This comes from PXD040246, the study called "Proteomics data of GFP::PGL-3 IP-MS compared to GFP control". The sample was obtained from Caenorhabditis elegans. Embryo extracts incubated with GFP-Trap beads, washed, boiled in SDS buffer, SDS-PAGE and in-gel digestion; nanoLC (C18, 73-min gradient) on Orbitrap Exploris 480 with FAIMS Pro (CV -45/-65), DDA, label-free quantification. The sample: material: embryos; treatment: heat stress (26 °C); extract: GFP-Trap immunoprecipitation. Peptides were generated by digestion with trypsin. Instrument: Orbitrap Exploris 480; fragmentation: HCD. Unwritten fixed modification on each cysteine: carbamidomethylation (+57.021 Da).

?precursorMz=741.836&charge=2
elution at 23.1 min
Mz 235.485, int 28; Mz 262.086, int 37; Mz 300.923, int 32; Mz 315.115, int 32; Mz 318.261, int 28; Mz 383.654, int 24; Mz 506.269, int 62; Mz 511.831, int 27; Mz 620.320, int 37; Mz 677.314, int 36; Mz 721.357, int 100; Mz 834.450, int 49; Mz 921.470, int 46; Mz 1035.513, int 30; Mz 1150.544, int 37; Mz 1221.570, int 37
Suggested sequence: CTADNSLTNPAYR
Estimated probability: 99%
Calculated mass: 1481.6569 Da
Matched intensity: 73%
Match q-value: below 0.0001
Source protein: Apoptosis regulator ced-9 (ced-9, P41958)
Residues: 4-16
Neutral mass: 1481.657 Da
Peaks accounted for:
Mz 235.485, int 28, annotation ?; Mz 262.086, int 37, annotation b2; Mz 300.923, int 32, annotation ?; Mz 315.115, int 32, annotation b3-18; Mz 318.261, int 28, annotation ?; Mz 383.654, int 24, annotation ?; Mz 506.269, int 62, annotation y4; Mz 511.831, int 27, annotation ?; Mz 620.320, int 37, annotation y5; Mz 677.314, int 36, annotation ?; Mz 721.357, int 100, annotation y6; Mz 834.450, int 49, annotation y7; Mz 921.470, int 46, annotation y8; Mz 1035.513, int 30, annotation y9; Mz 1150.544, int 37, annotation y10; Mz 1221.570, int 37, annotation y11